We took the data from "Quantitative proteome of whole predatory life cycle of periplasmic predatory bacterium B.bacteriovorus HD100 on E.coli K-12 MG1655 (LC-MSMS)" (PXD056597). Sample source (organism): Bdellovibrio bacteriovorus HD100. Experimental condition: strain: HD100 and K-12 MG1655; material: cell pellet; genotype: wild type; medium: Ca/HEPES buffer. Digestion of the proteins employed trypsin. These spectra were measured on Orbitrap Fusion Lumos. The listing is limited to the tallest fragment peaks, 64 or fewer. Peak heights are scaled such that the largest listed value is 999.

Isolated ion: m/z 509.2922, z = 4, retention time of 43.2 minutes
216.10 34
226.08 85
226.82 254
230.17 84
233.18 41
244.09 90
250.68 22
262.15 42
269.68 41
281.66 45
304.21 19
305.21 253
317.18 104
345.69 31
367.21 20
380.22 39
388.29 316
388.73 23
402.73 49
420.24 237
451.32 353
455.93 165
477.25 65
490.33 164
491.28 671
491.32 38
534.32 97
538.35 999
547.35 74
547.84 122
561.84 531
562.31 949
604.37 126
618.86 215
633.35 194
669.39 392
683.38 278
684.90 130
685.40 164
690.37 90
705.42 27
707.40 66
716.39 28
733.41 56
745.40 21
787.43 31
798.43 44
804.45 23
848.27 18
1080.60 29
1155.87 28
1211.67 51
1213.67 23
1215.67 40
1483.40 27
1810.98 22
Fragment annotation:
y1+ +K(+304.21) 451.32
y2+ +S 538.35
y2++ 269.68
y3+ +M 669.39
y4+ +E 798.43
b1+ +(+304.21)-D 420.24
b2+ +A 491.28
b3+ +A 562.31
b4+ +A 633.35
b5+ +G 690.37
b6++ +K(+304.21) 561.84
b7++ +N 618.86
b8++ +E 683.38
a3+ 534.32
int. NE-CO 216.10
int. NE-H2O 226.08
int. NE 244.09
int. GK(+304.21) 490.33
int. K(+304.21)N 547.35
int. GK(+304.21)N 604.37
int. GK(+304.21)NE 733.41
tag ion 305.21
Candidates, best first:
1. (+304.21)-DAAAGK(+304.21)NEMSK(+304.21) | very strong, 99%
Mods: a TMTpro tag on the N-terminus, a TMTpro tag on K6 and a TMTpro tag on K11; Calculated monoisotopic mass: 2033.1397 Da; Precursor error: -0.0 ppm; Share of listed intensity explained: 73%; Bonds covered: 10 of 10; Protein match: Peptidyl-prolyl cis-trans isomerase (fkpA, Q6MK44)